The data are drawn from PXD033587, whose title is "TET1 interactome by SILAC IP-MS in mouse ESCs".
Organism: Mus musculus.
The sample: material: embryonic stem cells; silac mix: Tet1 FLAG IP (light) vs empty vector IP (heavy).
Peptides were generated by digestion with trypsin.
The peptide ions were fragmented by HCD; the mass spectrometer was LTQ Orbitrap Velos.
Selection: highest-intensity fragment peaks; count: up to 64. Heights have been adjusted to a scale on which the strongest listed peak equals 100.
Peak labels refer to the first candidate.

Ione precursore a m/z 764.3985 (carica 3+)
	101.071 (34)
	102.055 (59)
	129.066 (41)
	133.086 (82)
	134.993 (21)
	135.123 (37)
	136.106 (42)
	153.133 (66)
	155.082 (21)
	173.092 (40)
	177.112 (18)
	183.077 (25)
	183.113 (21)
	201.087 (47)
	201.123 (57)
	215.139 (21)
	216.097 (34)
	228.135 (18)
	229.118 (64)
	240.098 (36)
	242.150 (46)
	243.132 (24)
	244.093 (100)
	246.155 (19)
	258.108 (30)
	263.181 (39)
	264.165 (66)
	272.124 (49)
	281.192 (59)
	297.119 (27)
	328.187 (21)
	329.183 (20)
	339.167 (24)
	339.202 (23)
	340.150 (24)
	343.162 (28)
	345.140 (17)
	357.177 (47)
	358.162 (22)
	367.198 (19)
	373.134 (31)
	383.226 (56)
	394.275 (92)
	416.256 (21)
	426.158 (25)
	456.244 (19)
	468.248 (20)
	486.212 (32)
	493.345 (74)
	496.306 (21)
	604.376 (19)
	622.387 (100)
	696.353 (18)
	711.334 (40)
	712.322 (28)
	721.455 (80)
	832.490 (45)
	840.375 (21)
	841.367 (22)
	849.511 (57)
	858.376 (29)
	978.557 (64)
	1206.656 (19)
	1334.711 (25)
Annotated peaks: 153.13 y1, 281.19 y2, 394.28 y3, 493.35 y4, 622.39 y5, 721.46 y6, 849.51 y7, 978.56 y8, 1206.66 y10, 1334.71 y12, 201.09 b2, 272.12 b3, 858.38 b8, 135.12 y1-H2O, 136.11 y1-NH3, 263.18 y2-H2O, 264.17 y2-NH3, 604.38 y5-H2O, 832.49 y7-NH3, 416.26 y7-H2O 2+, 183.08 b2-H2O, 367.20 b4-H2O, 468.25 b5-H2O, 711.33 b7-H2O, 712.32 b7-NH3, 840.38 b8-H2O, 841.37 b8-NH3, 102.06 a1, 173.09 a2, 129.07 int. GA, 201.12 int. EV-CO, 215.14 int. LT, 216.10 int. TN, 228.14 int. QV, 229.12 int. EV, 240.10 int. EQ-H2O, 242.15 int. LQ, 243.13 int. LE, 244.09 int. NE, 258.11 int. EQ, 328.19 int. VEV, 329.18 int. LTN, 339.17 int. EQV-H2O, 340.15 int. EEV-H2O, 343.16 int. VGAD, 345.14 int. TNE, 357.18 int. EQV, 358.16 int. EEV, 373.13 int. NEE, 456.24 int. QVEV, 101.07 imm. Q
Likeliest peptide: EAALTNEEVGADLEQVEVLQK(+6)
ID confidence: firm, 99%
Mods: a heavy SILAC label on K21
Theoretical neutral mass: 2290.1636 Da
Precursor error: +4.4 ppm
Intensity explained: 84%
Cleavages seen: 13 of 20
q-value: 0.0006
Protein match: Spectrin alpha chain, non-erythrocytic 1 (Sptan1, P16546)
Location: 1111-1131
Organism: Mus musculus
Precursor neutral mass: 2290.174 Da
Order not fixed by the main ion series: E1-A2, L4-E8, G10-A11, D12-L13